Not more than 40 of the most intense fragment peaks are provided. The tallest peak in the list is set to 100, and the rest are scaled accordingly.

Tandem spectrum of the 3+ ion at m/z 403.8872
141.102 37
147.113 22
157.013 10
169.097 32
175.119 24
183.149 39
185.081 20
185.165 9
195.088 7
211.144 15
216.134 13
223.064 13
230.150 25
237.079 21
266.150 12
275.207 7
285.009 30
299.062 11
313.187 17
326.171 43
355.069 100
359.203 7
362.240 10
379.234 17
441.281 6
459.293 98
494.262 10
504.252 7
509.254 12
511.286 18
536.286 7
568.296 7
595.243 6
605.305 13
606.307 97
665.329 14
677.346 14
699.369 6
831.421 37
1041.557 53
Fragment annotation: y1 +K at 147.11 | y2 +K at 275.21 | y3 +S at 362.24 | y4 +P at 459.29 | y4(2+) at 230.15 | y7 +DQE at 831.42 | y9 +PI at 1041.56 | b2 +PA at 169.10 | b3 +P at 266.15 | b4 +I at 379.23 | b5 +D at 494.26 | y4-H2O at 441.28 | y6-NH3 at 699.37 | a2 at 141.10 | internal PSK at 313.19 | internal PID at 326.17
Likeliest peptide: PAPIDQEPSKK, near certain
Intensity explained: 46%
Cleavages seen: 8 of 10
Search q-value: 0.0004
Taxon: Mus musculus
Neutral mass: 1208.640 Da
Stretches of unproven order: P1-A2, Q6-E7

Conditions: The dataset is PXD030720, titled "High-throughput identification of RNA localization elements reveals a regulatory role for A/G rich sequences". The sample was prepared from Mus musculus. Proteins were proteolysed with trypsin. Instrument = Q Exactive HF. Fragment peaks have been charge-reduced to 1+ wherever their charge could be determined.